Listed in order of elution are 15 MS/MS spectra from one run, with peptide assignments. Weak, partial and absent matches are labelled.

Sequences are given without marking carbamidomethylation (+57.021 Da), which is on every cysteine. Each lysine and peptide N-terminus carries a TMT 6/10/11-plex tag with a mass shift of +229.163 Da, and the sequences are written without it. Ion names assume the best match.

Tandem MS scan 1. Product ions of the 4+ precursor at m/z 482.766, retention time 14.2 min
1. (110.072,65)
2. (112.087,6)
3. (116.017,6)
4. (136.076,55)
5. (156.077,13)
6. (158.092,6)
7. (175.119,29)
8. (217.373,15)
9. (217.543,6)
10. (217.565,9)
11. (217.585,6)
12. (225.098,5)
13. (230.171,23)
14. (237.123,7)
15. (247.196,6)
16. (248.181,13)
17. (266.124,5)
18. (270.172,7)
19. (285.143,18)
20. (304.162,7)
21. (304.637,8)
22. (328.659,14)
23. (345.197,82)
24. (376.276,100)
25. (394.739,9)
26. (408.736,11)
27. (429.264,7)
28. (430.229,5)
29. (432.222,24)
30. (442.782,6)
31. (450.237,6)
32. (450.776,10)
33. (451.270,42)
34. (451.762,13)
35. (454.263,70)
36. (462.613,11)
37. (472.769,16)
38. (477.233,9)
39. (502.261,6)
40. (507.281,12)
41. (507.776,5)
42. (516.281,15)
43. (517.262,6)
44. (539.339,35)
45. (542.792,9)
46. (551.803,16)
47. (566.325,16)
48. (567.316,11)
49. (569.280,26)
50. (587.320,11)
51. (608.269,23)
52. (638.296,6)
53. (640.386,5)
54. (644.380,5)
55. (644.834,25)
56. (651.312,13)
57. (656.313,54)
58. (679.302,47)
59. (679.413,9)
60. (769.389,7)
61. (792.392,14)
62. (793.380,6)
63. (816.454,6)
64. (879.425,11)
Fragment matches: H immonium at 110.072; Y immonium at 136.076; whole tag at 230.171; y2++ at 270.172; y1+ at 376.276; b5++ at 408.736; b2+ at 429.264; b10+++ at 430.229; b6++ at 472.769; b7-H2O++ at 507.281; b7-NH3++ at 507.776; b7++ at 516.281; y2+ at 539.339; b8-H2O++ at 542.792; b8++ at 551.803; b3+ at 566.325; b9++ at 587.320; y3+ at 640.386; b10++ at 644.834; b4+ at 679.413; b5+ at 816.454
Top candidate: AQHLHQSAADTYK - 0.75

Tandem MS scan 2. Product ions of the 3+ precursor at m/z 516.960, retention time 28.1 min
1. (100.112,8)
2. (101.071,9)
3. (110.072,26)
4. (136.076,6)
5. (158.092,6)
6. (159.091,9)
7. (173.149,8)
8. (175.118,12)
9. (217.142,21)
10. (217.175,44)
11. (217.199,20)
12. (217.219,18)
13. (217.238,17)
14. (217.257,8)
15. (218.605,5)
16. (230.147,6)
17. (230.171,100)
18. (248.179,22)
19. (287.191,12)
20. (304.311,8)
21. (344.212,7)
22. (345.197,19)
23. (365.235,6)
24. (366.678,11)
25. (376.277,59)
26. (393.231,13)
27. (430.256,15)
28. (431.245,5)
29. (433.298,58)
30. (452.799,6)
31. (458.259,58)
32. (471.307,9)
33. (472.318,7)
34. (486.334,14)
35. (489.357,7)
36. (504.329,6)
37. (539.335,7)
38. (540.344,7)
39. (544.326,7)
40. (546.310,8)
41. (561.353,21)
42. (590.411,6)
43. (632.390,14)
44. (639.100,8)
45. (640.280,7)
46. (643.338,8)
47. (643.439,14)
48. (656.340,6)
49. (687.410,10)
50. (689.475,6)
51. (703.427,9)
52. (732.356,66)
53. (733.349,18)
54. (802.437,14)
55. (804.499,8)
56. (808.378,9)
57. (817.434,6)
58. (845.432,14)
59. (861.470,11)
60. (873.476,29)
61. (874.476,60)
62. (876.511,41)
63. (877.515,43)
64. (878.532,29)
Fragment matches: Q immonium at 101.071; whole tag at 230.171; y1+ at 376.277; b2+ at 430.256; y2+ at 433.298; y3-NH3+ at 544.326; y3+ at 561.353; y4+ at 632.390; y5+ at 703.427; b5+ at 732.356; b6+ at 845.432
Top candidate: AEMNGLAAQGK with an M+1 precursor - 0.99
Chemical formula: C60[13C]8H116N16[15N]2O20S; Calculated monoisotopic mass: 1546.8543 Da; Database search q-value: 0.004; Order not shown by the fragments: A1-E2, M3-G5

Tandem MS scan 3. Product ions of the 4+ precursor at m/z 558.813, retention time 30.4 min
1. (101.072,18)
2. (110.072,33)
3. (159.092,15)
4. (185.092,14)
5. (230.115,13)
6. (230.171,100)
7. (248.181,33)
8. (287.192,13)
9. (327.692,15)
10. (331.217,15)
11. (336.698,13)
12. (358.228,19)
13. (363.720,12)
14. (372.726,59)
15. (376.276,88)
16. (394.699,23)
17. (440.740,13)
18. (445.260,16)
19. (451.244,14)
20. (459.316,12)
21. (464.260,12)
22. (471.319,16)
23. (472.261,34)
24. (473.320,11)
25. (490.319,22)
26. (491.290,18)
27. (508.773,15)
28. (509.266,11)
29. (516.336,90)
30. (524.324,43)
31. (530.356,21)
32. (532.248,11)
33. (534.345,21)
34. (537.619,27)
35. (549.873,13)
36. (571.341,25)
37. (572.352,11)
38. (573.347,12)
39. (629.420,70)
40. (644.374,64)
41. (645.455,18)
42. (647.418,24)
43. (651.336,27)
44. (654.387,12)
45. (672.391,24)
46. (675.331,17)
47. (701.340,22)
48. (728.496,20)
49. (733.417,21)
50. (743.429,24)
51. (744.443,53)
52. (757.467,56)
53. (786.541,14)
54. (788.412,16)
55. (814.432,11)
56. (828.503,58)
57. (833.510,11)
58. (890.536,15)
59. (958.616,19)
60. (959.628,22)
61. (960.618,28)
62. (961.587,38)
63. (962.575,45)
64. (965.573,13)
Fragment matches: none
Top candidate: no peptide assigned

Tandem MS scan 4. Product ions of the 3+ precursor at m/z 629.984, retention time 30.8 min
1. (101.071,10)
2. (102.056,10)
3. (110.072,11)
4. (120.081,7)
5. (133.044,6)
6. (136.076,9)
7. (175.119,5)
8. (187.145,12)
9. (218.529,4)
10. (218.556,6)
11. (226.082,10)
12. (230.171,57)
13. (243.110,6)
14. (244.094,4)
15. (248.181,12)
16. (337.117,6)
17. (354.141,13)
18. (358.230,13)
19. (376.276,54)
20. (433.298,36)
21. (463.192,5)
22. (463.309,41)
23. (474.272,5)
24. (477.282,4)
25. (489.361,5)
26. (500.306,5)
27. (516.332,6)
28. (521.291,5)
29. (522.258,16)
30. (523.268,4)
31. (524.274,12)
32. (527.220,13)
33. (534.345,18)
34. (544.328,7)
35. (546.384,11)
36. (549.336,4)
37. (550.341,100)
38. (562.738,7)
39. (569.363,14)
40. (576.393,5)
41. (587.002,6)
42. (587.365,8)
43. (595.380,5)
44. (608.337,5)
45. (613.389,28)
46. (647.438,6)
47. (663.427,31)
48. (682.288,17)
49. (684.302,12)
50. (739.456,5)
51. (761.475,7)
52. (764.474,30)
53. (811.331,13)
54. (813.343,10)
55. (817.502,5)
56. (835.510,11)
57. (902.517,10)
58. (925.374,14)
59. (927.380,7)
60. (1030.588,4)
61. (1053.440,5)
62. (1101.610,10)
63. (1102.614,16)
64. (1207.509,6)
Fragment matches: none
Top candidate: unassigned

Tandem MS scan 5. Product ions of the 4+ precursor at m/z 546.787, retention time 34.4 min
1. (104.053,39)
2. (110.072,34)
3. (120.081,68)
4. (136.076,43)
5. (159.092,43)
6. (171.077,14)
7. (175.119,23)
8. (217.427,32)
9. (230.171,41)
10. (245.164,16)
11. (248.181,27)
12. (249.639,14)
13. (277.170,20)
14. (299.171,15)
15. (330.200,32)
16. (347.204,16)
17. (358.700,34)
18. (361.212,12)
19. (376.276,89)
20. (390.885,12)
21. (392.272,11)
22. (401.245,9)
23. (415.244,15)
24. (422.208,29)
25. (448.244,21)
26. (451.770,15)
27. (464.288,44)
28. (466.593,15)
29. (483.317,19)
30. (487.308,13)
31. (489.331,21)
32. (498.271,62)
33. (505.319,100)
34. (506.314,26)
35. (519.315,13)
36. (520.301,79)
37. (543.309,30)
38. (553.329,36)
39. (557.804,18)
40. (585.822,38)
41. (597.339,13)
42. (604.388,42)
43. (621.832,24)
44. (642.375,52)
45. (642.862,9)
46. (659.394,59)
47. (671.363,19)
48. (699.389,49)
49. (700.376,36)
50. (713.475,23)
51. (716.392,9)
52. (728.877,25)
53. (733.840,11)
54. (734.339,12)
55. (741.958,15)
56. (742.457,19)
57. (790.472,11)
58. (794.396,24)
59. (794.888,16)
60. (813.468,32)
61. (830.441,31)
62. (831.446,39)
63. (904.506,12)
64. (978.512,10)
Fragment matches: M immonium at 104.053; H immonium at 110.072; whole tag at 230.171; b2++ at 249.639; b3++ at 299.171; b1+ at 361.212; y1+ at 376.276; b5++ at 422.208; b2+ at 498.271; y9++ at 557.804; b3+ at 597.339; y10++ at 621.832; y11++ at 671.363; y12++ at 728.877; b11++ at 733.840; b11++ iso1 at 734.339; y13++ at 794.396
Top candidate: MHVMDVQGSTEASAIK and a sodium ion in place of a proton (+21.982 Da), position not fixed by the fragments - 0.90

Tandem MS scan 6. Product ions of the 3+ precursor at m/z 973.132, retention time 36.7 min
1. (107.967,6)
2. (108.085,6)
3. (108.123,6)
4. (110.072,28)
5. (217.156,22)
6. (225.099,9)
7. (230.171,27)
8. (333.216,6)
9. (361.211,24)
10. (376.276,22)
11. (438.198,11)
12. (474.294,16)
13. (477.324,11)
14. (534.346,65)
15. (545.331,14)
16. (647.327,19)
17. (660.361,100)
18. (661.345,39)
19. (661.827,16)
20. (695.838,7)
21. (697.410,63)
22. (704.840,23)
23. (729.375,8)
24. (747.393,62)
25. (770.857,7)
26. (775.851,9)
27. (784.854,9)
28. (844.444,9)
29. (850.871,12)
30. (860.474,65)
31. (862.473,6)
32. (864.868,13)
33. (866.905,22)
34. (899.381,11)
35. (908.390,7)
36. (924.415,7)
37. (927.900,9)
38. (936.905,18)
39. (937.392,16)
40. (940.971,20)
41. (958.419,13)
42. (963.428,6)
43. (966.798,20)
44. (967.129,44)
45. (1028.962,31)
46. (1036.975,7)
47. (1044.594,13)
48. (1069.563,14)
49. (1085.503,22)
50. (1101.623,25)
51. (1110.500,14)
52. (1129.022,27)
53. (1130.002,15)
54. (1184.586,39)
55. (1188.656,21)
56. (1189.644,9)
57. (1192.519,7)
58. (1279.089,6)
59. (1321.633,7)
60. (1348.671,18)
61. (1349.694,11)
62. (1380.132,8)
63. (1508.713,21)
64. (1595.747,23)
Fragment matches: H immonium at 110.072; int(HS) at 225.099; whole tag at 230.171; a1+ at 333.216; b1+ at 361.211; y1+ at 376.276; int(PPQD) at 438.198; b2+ at 474.294; y2+ at 477.324; y3+ at 534.346; b3+ at 545.331; b4+ at 660.361; b11-H2O++ at 695.838; y4+ at 697.410; b11++ at 704.840; b5-H2O+ at 729.375; b5+ at 747.393; b12-H2O++ at 775.851; b12++ at 784.854; b6+ at 844.444; y5+ at 860.474; b13++ at 864.868; y13++ at 866.905; b14-H2O++ at 899.381; b14++ at 908.390; y14++ at 924.415; b15-H2O++ at 927.900; b15++ at 936.905; b16-H2O++ at 963.428; precursor-H2O+++ at 966.798; precursor-NH3+++ at 967.129; b17++ at 1028.962; y16++ at 1036.975; y7+ at 1044.594; b8+ at 1069.563; y17++ at 1085.503; y8+ at 1101.623; b18++ at 1110.500; y18++ at 1129.022; b9+ at 1184.586; y9+ at 1188.656; b10+ at 1321.633; y10+ at 1348.671; y11+ at 1508.713; y12+ at 1595.747
Top candidate: MLADSPPQDHSCCSGALYYGTK with an M+1 precursor - 0.99
Chemical formula: C119[13C]8H196N30[15N]2O40S3; Calculated monoisotopic mass: 2915.3658 Da; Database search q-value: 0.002; Order not shown by the fragments: P7-Q8, A16-L17

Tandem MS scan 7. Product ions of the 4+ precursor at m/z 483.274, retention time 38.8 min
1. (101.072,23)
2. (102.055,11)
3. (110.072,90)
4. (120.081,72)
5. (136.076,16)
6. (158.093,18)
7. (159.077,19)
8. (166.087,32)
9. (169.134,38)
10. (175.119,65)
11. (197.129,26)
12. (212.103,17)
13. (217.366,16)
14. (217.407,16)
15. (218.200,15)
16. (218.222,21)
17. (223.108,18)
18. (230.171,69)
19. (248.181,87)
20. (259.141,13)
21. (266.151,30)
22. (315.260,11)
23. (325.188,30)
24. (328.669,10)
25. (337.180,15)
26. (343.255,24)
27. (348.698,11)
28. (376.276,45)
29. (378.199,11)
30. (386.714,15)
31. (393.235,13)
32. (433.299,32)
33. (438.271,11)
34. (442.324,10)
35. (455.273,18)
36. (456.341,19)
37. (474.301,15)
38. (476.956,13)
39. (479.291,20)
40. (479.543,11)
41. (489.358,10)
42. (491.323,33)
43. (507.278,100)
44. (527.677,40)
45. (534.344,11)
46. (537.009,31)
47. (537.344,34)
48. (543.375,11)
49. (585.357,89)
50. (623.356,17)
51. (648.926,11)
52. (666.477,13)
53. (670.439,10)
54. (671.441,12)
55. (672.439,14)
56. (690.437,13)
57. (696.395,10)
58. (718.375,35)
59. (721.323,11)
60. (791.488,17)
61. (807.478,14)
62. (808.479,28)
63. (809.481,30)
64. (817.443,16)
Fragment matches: Q immonium at 101.072; Y immonium at 136.076; whole tag at 230.171; y1+ at 376.276; b1+ at 393.235; y2+ at 433.299; b2+ at 507.278; b4+ at 718.375; b5+ at 817.443
Top candidate: YNPNVLPVQCT[Dehydrated]GK - 0.35

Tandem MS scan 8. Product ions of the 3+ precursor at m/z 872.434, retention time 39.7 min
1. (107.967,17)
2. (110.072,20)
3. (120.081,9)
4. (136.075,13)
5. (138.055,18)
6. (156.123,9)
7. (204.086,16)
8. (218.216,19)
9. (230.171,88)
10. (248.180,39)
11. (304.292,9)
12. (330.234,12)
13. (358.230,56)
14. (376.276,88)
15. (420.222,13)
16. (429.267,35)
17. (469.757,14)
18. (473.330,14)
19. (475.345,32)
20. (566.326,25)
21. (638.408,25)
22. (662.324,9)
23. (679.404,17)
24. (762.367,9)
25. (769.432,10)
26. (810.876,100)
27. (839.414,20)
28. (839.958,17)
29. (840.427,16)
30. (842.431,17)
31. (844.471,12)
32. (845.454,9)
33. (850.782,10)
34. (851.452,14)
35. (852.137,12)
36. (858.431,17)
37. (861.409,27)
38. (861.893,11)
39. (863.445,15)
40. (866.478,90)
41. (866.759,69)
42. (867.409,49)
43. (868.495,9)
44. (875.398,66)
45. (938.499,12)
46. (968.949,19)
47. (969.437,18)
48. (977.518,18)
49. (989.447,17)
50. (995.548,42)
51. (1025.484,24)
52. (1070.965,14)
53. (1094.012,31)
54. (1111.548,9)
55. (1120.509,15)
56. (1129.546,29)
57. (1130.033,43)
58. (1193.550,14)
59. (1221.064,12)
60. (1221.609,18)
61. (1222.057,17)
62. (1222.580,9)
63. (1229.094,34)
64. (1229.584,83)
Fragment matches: H immonium at 110.072; Y immonium at 136.075; whole tag at 230.171; a1+ at 330.234; b1+ at 358.230; y1+ at 376.276; b5++ at 420.222; b2+ at 429.267; b6++ at 469.757; y2+ at 475.345; b3+ at 566.326; y3+ at 638.408; b4+ at 679.404; b12++ at 810.876; precursor-NH3+++ at 866.759; b13++ at 875.398; b6+ at 938.499; y14++ at 968.949; b15++ at 989.447; y6+ at 995.548; y15++ at 1025.484; b16++ at 1070.965; y16++ at 1094.012; b17++ at 1120.509; y17++ at 1129.546
Top candidate: QAHLCVLASNCDEPMYVK and a sodium ion in place of a proton (+21.982 Da), position not fixed by the fragments - 0.90

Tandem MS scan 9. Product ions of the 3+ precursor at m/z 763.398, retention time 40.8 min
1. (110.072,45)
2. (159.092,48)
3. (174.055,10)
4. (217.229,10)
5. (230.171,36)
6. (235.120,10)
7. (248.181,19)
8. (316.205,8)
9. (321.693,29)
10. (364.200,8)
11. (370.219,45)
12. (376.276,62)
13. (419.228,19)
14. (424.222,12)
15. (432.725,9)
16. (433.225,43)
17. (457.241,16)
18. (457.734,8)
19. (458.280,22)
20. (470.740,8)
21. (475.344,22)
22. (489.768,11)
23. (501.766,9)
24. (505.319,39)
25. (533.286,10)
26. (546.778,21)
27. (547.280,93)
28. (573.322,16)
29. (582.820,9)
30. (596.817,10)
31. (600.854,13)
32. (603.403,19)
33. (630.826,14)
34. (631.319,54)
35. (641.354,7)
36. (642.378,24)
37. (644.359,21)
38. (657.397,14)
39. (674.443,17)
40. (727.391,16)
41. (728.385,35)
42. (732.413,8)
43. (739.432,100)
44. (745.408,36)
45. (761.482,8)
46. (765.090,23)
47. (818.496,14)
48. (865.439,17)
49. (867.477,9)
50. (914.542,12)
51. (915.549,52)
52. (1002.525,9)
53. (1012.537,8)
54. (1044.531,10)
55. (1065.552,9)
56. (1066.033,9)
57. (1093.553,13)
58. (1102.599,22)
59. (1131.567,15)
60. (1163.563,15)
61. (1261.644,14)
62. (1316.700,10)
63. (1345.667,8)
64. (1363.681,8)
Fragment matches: H immonium at 110.072; W immonium at 159.092; whole tag at 230.171; int(PH) at 235.120; y3++ at 321.693; y4++ at 370.219; y1+ at 376.276; y5-NH3++ at 470.740; y2+ at 505.319; b4+ at 573.322; y3+ at 642.378; b5+ at 644.359; b6-H2O+ at 727.391; b6-NH3+ at 728.385; y4+ at 739.432; b6+ at 745.408; b8+ at 1002.525; y6+ at 1044.531; b9+ at 1131.567
Top candidate: SGAQATWAELSW[Dioxidation]PHEK - 0.75

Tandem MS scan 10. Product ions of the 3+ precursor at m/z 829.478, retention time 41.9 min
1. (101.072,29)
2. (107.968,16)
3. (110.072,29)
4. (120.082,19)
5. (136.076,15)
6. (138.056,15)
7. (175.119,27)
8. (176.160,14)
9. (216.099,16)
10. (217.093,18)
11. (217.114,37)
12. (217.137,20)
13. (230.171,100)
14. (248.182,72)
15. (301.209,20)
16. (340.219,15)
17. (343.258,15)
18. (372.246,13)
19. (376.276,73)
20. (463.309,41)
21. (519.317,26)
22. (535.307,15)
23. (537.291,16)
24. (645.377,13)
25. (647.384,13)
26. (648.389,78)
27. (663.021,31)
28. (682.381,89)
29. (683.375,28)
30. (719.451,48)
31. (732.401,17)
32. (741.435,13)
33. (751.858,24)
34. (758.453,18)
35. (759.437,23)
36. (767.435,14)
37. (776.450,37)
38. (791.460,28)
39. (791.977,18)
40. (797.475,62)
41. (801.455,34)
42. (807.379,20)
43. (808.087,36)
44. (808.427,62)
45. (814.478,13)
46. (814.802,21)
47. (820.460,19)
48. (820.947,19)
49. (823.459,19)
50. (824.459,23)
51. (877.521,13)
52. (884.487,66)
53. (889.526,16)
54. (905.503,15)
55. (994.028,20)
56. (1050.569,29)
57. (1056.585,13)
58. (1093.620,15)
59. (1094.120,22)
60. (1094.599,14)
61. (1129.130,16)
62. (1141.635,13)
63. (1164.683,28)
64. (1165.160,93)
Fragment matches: Q immonium at 101.072; Y immonium at 136.076; whole tag at 230.171; b1+ at 301.209; b2+ at 372.246; y1+ at 376.276; b3+ at 535.307; int(ETGK) at 645.377; b4+ at 648.389; y4+ at 719.451; b5-H2O+ at 758.453; b10++ at 759.437; b5+ at 776.450; y10++ at 791.460; precursor-H2O+++ at 823.459; b12++ at 884.487; b6+ at 905.503; y15++ at 1093.620; y15++ iso1 at 1094.120
Top candidate: AAYLQETGKPLDETLK + a sodium ion in place of a proton (+21.982 Da) (site open) - 0.90

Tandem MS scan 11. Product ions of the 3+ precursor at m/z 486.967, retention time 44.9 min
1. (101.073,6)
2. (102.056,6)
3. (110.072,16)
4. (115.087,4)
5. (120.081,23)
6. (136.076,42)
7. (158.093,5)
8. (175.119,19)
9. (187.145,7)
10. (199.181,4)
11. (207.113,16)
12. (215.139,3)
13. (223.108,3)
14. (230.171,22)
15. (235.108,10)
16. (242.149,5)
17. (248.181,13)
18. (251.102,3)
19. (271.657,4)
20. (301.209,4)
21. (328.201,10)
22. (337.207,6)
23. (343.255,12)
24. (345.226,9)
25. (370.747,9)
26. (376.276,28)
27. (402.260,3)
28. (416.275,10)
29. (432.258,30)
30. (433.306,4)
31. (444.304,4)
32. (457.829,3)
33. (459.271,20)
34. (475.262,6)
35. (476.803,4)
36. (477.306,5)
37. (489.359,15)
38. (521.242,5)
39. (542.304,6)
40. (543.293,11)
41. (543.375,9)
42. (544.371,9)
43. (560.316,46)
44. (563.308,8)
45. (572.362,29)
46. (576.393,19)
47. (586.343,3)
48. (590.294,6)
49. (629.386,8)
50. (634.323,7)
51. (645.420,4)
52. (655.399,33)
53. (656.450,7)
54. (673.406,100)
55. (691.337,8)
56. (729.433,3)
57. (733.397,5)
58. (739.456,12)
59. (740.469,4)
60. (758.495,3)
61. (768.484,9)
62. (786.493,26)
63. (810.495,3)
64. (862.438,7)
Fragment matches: y1-NH3+ at 158.093; y1+ at 175.119; int(LT-CO) at 187.145; int(LT) at 215.139; whole tag at 230.171; int(LQ) at 242.149; y5-H2O++ at 271.657; b1+ at 301.209; y3-NH3+ at 328.201; y6++ at 337.207; y3+ at 345.226; b2+ at 402.260; y4+ at 432.258; y5-H2O+ at 542.304; y5-NH3+ at 543.293; a4+ at 544.371; y5+ at 560.316; b4+ at 572.362; a5+ at 645.420; b5-H2O+ at 655.399; b5+ at 673.406; a6+ at 758.495; b6-H2O+ at 768.484; b6+ at 786.493
Top candidate: ATGLTILQSGIR - 0.99
Chemical formula: C61[13C]4H116N17[15N]O19; Calculated monoisotopic mass: 1457.8769 Da; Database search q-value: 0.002; Order not shown by the fragments: G3-L4, G10-I11

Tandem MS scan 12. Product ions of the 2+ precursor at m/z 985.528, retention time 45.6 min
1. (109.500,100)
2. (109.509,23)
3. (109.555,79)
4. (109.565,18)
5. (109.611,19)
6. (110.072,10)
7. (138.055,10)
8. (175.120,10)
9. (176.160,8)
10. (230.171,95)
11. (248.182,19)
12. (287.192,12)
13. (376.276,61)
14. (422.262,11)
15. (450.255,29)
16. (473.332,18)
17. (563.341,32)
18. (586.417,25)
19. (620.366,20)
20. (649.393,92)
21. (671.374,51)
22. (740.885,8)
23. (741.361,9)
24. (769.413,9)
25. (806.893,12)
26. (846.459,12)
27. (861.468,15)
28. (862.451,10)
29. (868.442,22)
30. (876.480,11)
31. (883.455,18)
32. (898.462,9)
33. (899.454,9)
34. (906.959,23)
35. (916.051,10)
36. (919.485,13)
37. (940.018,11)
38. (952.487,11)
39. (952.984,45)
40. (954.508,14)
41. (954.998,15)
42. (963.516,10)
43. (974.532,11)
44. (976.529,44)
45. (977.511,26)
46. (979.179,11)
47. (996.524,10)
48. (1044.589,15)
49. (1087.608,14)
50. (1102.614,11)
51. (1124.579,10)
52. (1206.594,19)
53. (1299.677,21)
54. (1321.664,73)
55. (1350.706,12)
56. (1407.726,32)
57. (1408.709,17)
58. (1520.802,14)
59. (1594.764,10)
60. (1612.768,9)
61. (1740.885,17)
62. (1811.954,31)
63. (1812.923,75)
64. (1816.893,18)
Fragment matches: whole tag at 230.171; b1+ at 287.192; y1+ at 376.276; a2+ at 422.262; b2+ at 450.255; b3+ at 563.341; b4+ at 620.366; y3+ at 649.393; b6+ at 846.459; y5+ at 883.455; b7+ at 974.532; precursor-H2O++ at 976.529; y6+ at 996.524; b8+ at 1087.608; y7+ at 1124.579; b10+ at 1321.664; y9+ at 1350.706; y10+ at 1407.726; y11+ at 1520.802; b12+ at 1594.764
Top candidate: GYLGPEQLPDCLK + a sodium ion in place of a proton (+21.982 Da) (site open) - 0.90

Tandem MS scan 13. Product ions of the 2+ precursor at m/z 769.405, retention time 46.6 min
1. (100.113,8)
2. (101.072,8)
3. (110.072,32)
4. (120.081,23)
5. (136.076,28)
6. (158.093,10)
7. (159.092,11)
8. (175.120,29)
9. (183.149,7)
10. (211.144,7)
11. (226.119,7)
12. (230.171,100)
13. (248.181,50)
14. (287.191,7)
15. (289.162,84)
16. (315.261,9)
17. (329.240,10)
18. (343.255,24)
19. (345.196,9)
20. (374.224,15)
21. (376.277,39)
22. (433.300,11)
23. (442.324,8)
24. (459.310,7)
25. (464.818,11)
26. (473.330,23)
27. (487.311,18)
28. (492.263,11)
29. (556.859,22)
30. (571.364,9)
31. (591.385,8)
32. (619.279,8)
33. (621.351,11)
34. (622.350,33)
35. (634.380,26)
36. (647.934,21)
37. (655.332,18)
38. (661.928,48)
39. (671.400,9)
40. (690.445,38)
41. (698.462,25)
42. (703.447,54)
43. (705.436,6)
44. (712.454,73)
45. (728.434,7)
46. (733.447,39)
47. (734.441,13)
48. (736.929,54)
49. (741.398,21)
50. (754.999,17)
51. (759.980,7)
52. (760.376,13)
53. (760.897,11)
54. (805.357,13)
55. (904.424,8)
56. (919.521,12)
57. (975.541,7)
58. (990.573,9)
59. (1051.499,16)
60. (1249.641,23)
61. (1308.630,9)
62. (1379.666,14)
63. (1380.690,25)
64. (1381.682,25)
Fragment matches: F immonium at 120.081; y1-NH3+ at 158.093; W immonium at 159.092; y1+ at 175.120; whole tag at 230.171; b1+ at 287.191; y3+ at 289.162; b2+ at 374.224; a3+ at 459.310; b3+ at 487.311; y7+ at 619.279; b4+ at 634.380; b5+ at 733.447; precursor-NH3++ at 760.897; y8+ at 805.357; y9+ at 904.424; b6+ at 919.521; b7+ at 990.573; y10+ at 1051.499; b10+ at 1249.641
Top candidate: GSIFVWASGN[Deamidated]GGR - 0.99
Chemical formula: C66[13C]4H105N18[15N]O20; Calculated monoisotopic mass: 1536.7888 Da; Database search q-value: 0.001; Order not shown by the fragments: S8-N10

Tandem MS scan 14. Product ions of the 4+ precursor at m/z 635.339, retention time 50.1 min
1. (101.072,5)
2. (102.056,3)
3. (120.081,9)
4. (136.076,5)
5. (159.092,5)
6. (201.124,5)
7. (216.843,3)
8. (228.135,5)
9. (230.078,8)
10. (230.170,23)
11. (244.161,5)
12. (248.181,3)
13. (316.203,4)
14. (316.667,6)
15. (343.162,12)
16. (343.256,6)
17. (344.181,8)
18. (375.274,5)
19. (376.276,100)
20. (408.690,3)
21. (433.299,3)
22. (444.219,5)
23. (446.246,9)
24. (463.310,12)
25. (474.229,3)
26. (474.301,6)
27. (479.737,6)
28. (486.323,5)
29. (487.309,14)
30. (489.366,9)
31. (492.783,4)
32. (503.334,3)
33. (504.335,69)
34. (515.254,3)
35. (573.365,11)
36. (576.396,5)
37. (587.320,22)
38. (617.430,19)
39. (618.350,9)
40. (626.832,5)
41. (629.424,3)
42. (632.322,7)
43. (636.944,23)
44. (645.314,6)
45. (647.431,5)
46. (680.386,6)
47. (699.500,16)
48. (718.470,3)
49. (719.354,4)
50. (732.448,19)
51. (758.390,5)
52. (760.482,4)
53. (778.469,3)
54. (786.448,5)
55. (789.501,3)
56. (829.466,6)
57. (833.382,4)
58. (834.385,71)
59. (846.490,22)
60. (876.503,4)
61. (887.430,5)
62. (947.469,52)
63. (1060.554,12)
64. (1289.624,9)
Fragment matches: Q immonium at 101.072; E immonium at 102.056; Y immonium at 136.076; whole tag at 230.170; y1+ at 376.276; y2+ at 463.310; y3+ at 576.396; y4-H2O+ at 629.424; y4+ at 647.431; y5+ at 718.470; b5+ at 758.390; y6+ at 789.501; b6+ at 887.430
Top candidate: N[Deamidated]INADEAAAMGAVYQAAALSK - 0.45 or NIN[Deamidated]ADEAAAMGAVYQAAALSK - 0.45
The fragments leave the site open.

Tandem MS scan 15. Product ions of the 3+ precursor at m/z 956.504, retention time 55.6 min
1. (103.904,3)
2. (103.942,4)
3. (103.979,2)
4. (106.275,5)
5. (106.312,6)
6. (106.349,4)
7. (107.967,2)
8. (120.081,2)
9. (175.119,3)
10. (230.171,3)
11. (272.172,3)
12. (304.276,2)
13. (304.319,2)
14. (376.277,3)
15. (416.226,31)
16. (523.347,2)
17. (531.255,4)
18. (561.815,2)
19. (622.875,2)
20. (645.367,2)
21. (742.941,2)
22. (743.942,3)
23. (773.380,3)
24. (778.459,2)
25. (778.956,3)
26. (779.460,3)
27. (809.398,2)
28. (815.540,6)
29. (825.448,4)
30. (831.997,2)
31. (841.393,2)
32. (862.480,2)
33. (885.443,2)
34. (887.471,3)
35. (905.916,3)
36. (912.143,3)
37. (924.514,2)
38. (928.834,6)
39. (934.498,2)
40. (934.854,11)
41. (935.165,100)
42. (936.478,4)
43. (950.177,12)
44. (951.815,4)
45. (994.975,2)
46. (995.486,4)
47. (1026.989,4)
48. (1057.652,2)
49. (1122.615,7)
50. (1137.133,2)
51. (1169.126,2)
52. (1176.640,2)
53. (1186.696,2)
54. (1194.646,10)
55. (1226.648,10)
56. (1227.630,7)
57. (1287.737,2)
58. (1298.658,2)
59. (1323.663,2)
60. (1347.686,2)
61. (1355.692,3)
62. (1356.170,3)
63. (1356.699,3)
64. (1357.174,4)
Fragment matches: y1+ at 175.119; whole tag at 230.171; y2+ at 272.172; y4+ at 416.226; y5+ at 531.255; b9++ at 742.941; y7+ at 773.380; b10++ at 778.459; b10++ iso1 at 778.956; b10++ iso2 at 779.460; y15-CH4SO++ at 809.398; b3+ at 815.540; y15++ at 841.393; y16++ at 905.916; precursor-CH4SO+++ at 935.165; y18-CH4SO++ at 994.975; y18++ at 1026.989; b16++ at 1169.126; b17++ at 1226.648; b19++ at 1298.658
Top candidate: LKDLEEGIQALM[Oxidation]QELEDGSPR + a sodium ion in place of a proton (+21.982 Da) (site open) - 0.90

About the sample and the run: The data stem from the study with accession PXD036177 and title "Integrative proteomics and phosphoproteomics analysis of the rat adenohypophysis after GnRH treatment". The biological source of the sample is Rattus norvegicus. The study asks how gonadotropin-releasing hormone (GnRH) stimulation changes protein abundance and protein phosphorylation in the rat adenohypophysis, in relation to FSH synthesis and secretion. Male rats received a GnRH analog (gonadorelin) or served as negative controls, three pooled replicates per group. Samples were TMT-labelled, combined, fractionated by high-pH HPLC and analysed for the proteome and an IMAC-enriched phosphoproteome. Sample details: material: adenohypophysis; multiplexed conditions: negative control and GnRH (gonadorelin) treated. The proteins had been digested by trypsin. Measured on Q Exactive HF (HCD).